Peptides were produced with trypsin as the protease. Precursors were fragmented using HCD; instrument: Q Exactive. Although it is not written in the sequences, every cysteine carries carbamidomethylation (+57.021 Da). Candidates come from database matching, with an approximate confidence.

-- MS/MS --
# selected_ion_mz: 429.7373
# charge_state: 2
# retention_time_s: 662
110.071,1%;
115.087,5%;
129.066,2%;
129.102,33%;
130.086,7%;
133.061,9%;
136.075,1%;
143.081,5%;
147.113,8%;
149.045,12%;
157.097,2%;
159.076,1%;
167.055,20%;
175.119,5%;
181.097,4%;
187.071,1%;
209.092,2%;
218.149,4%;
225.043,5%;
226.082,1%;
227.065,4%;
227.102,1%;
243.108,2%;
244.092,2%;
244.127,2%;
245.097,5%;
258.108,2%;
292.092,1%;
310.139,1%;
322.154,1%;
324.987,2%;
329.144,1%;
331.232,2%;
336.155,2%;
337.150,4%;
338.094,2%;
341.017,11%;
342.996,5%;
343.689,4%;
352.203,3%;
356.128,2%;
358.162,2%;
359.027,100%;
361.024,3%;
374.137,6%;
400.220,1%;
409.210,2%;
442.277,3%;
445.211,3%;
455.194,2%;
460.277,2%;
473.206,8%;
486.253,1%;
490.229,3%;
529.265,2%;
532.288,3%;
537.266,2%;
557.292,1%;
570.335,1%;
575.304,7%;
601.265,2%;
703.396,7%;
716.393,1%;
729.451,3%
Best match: AADAAAVAAK 0.70
Fragment annotation: 129.102 = y(1)-H2O, 147.113 = y(1), 130.086 = y(1)-NH3, 115.087 = a(2), 143.081 = b(2), 218.149 = y(2), 258.108 = b(3), 329.144 = b(4), 716.393 = y(8)